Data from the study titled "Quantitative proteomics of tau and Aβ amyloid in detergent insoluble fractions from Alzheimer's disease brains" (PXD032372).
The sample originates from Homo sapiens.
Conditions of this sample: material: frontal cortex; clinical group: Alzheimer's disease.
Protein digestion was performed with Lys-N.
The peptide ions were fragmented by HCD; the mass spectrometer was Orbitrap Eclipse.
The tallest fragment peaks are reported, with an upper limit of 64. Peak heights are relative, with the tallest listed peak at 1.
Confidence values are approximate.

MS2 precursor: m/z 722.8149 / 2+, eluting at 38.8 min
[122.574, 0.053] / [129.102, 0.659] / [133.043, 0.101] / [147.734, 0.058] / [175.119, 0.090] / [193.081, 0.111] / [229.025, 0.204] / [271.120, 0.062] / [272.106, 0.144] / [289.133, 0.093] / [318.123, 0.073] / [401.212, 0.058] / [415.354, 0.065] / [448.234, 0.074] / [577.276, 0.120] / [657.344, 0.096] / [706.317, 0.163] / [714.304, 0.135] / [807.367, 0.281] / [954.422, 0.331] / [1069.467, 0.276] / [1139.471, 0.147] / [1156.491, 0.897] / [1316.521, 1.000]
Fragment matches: 175.119 y1 | 448.234 y3 | 577.276 y4 | 706.317 y5 | 807.367 y6 | 1069.467 y8 | 1156.491 y9 | 1316.521 y10 | 289.133 b2 | 318.123 y2-NH3 | 1139.471 y9-NH3 | 271.120 b2-H2O | 272.106 b2-NH3 | 714.304 p-NH3 2+ | 133.043 Imm-C(cam)
Candidate: KC[Carbamidomethyl]SDFTEEIC[Carbamidomethyl]R
Confidence in the match: very high, 99%
Mods: carbamidomethylation on C2 and carbamidomethylation on C10; Molecular formula: C58H93N17O22S2; Monoisotopic mass: 1443.6123 Da; Share of listed intensity explained: 69%; Cleavages seen: 8 of 10; Source protein: Isocitrate dehydrogenase [NAD] subunit alpha, mitochondrial (IDH3A, P50213); Residues: 350-360; Taxon: Homo sapiens; Neutral mass: 1443.615 Da; Cleavage: one end was not made by the enzyme; Order not fixed by the main ion series: D4-F5, I9-C10